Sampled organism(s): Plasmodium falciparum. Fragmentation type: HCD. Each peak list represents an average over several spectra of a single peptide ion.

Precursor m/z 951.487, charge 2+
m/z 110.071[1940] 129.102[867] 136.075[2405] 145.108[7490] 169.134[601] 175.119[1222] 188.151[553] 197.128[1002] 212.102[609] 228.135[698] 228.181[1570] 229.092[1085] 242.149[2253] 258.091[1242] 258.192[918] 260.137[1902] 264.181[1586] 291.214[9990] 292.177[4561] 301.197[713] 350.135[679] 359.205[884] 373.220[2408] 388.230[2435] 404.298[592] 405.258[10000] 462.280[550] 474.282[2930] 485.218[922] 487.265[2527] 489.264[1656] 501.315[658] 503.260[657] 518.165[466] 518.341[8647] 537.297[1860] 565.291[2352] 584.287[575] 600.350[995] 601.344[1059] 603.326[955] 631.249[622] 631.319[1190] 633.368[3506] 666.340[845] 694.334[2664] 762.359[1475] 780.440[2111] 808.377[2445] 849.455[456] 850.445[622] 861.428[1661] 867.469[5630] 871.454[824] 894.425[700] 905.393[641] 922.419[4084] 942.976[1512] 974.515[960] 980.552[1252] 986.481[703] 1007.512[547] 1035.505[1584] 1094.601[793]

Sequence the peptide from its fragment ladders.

Charge 2+ and m/z 951.487 put the neutral mass of the precursor at 1900.959 Da.

y series, C-terminal residue first, counted from water plus a proton (19.018):
y1 291.214: +272.196 = K(+144.10)
y3 518.341: +227.127 = a gap consistent with A + R, or L/I + N, or Q + V
y4 633.368: +115.027 = D
y5 780.440: +147.072 = F
y6 867.469: +87.029 = S
y7 980.552: +113.083 = L/I
y8 1094.601: +114.049 = N
Beyond the last y ion, up to the whole peptide (MH+): 807.37 = an unresolved gap

Start at 1.007 (a proton) and follow the b series from the N-terminus:
b1 292.177: +291.170 = F with the terminal +144.10
b2 405.258: +113.081 = L/I
b 565.291: +160.033 = a gap consistent with C + G
b 694.334: +129.043 = E
b 808.377: +114.043 = N
b 922.419: +114.042 = N
b 1035.505: +113.086 = L/I

Result: [iTRAQ4plex]-FL<160.033>ENNLSFD<227.127>K[iTRAQ4plex], incomplete where a mass is shown. Any L could be I.

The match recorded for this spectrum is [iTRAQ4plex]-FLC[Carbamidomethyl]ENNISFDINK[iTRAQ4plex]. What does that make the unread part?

- C[Carbamidomethyl]: calculated 160.031, observed 160.033
- IN: calculated 227.127, observed 227.127
Calculated mass 1900.960 Da; observed 1900.959 Da.

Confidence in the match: 99%
Labelled peaks: whole tag (145.108), internal NI (228.135), internal NN (229.092), a1 (264.181), y1 (291.214), b1 (292.177), internal SFD (350.135), y2-NH3 (388.230), b2 (405.258), y3-NH3 (501.315), internal C[Carbamidomethyl]ENN (518.165), y3 (518.341), a3 (537.297), b3 (565.291), y4 (633.368), a4 (666.340), b4 (694.334), y5 (780.440), b5 (808.377), y6-H2O (849.455), y6-NH3 (850.445), y6 (867.469), a6 (894.425), b6-NH3 (905.393), b6 (922.419), parent-NH3 2+ (942.976), y7 (980.552), a7 (1007.512), b7 (1035.505), y8 (1094.601)